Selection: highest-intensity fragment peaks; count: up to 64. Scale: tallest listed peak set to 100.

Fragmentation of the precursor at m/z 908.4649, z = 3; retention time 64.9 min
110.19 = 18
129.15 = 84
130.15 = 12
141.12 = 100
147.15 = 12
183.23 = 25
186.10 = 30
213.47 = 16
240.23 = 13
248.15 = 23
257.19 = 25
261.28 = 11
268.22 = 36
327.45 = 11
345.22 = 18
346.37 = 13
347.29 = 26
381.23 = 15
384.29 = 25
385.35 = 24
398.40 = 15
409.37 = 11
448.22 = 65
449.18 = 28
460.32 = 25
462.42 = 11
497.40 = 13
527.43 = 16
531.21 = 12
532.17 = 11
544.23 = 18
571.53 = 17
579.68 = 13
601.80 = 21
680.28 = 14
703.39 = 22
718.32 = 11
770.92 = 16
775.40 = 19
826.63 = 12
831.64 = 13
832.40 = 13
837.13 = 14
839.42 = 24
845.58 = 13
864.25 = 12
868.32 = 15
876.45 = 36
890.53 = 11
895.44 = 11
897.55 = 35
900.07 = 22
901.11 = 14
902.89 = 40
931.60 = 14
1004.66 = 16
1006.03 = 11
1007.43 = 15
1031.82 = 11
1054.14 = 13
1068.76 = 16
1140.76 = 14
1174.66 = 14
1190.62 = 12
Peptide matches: {"K(+57.02)VLESAIANAEHNDGADIDDLKVTK": "more likely than not", "(+57.02)-KVLESAIANAEHNDGADIDDLKVTK": "less likely"}
Fragment matches (best match): H immonium 110.19 | y1-H2O 129.15 | y1 147.15 | y2 248.15 | a2 257.19 | b2-NH3 268.22 | y3 347.29 | b3-NH3 381.23 | b3 398.40 | b4 527.43 | y6 703.39 | b13^2 718.32 | y14^2 770.92 | b14^2 775.40 | b16^2 839.42 | parent-H2O^3 902.89 | y8 931.60 | b20^2 1068.76 | y11 1174.66

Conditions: Experimental condition: organism: Salmonella enterica serovar Typhimurium; material: cells; medium: M9CA medium with glucose. Digest: trypsin. Instrument of acquisition: Orbitrap Fusion Lumos. MS2 resolution: low (0.5 m/z tolerance).